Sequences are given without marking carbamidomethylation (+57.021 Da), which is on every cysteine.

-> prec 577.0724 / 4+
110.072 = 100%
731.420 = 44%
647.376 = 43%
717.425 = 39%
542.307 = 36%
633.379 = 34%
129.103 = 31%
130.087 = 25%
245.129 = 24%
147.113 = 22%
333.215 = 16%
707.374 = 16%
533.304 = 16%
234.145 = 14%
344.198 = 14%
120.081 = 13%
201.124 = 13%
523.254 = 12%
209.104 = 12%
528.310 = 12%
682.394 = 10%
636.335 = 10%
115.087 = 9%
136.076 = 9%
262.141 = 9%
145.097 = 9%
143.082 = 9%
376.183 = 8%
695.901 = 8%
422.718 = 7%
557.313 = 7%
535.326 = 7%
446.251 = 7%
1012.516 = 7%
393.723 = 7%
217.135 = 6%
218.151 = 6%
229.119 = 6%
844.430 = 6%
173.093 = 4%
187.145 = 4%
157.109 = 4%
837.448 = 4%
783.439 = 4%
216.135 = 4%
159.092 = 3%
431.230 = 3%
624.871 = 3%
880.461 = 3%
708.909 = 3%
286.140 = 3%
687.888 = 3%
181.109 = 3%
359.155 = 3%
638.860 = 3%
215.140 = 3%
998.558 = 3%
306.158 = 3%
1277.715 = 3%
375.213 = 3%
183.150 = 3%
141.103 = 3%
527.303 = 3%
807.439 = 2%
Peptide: RFAAPSRPLSPLPAHALFNDK, almost certain
Elemental formula: C106H165N31O27 | Matched intensity: 64% | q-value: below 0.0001 | Protein: Probable ATP-citrate synthase subunit 1 (B14D6.310, Q8X097) | Position in protein: 32-52 | Measured neutral mass: 2304.260 Da | Residues whose order the peaks leave open: R1-A3, P5-R7, P8-S10, P11-L12
Peak labels:
110.072	imm(H)
115.087	internal AA-28
120.081	imm(F)
129.103	y1-18
130.087	y1-17
143.082	internal AA
147.113	y1
181.109	internal AH-28
201.124	internal LS
209.104	internal AH
262.141	y2
306.158	internal PAH
359.155	y3-17
375.213	b3
376.183	y3
393.723	b7^2
422.718	y7^2
446.251	b4
523.254	y4
533.304	b10-18^2
542.307	b10^2
557.313	b16^3
636.335	y5
638.860	b12-17^2
647.376	b12^2
695.901	b13^2
707.374	y6
731.420	b14^2
844.430	y7
1012.516	y9

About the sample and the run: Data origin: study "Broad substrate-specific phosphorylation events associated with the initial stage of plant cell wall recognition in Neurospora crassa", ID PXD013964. The biological material was derived from Neurospora crassa. Recorded for this sample: strain: FGSC 2489; genotype: wild type; medium: Vogel's salts, pre-grown on 2% sucrose; treatment: D-xylose; dose: 2 mM; time: 2 minute. For digestion, trypsin was used. Data were collected on Q Exactive.